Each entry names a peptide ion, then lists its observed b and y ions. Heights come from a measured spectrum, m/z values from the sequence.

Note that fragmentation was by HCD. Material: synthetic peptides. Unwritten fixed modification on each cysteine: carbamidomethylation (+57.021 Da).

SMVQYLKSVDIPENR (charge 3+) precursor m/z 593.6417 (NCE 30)
515.257; 1.000 <y4> | 219.080; 0.388 <b2> | 743.368; 0.329 <y6> | 780.923; 0.318 <y13(2+)> | 258.132; 0.294 <y4(2+)> | 929.469; 0.271 <y8> |
628.341; 0.235 <y5> | 667.359; 0.212 <y11(2+)> | 731.388; 0.212 <y12(2+)> | 289.162; 0.177 <y2> | 1151.577; 0.153 <b10> | 529.285; 0.129 <y9(2+)> |
175.119; 0.118 <y1> | 318.148; 0.059 <b3> | 418.204; 0.059 <y3> | 842.437; 0.059 <y7> | 1057.564; 0.059 <y9> | 937.481; 0.035 <b8>

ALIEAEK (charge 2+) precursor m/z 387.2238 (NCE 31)
589.319; 1.000 <y5> | 347.193; 0.690 <y3> | 476.235; 0.600 <y4> | 185.128; 0.350 <b2> | 147.113; 0.310 <y1> | 276.155; 0.240 <y2> |
702.403; 0.100 <y6> | 295.163; 0.030 <y5(2+)> | 298.213; 0.010 <b3> | 427.255; 0.010 <b4>

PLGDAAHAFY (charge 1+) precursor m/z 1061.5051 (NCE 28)
733.363; 1.000 <b8> | 662.326; 0.750 <b7> | 880.431; 0.550 <b9> | 537.246; 0.410 <y4> | 525.267; 0.180 <b6> | 608.283; 0.110 <y5> |
679.320; 0.110 <y6> | 383.193; 0.100 <b4> | 851.368; 0.100 <y8> | 454.230; 0.070 <b5> | 964.452; 0.030 <y9> | 794.347; 0.020 <y7> |
268.166; 0.010 <b3>

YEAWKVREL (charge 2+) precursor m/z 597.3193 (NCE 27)
451.266; 1.000 <y7(2+)> | 901.525; 0.850 <y7> | 644.409; 0.680 <y5> | 293.113; 0.660 <b2> | 830.488; 0.660 <y6> | 516.314; 0.520 <y4> |
364.150; 0.440 <b3> | 515.788; 0.340 <y8(2+)> | 417.246; 0.180 <y3> | 415.748; 0.160 <y6(2+)> | 531.772; 0.160 <b8(2+)> | 550.230; 0.090 <b4> |
777.393; 0.080 <b6> | 1030.568; 0.080 <y8> | 467.251; 0.060 <b7(2+)> | 933.494; 0.030 <b7> | 322.708; 0.020 <y5(2+)>

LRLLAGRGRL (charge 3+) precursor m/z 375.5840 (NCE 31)
428.280; 1.000 <y8(2+)> | 371.738; 0.800 <y7(2+)> | 345.224; 0.467 <y3> | 383.277; 0.467 <b3> | 496.361; 0.400 <b4> | 270.192; 0.267 <b2> |
315.196; 0.133 <y6(2+)> | 390.764; 0.067 <b7(2+)>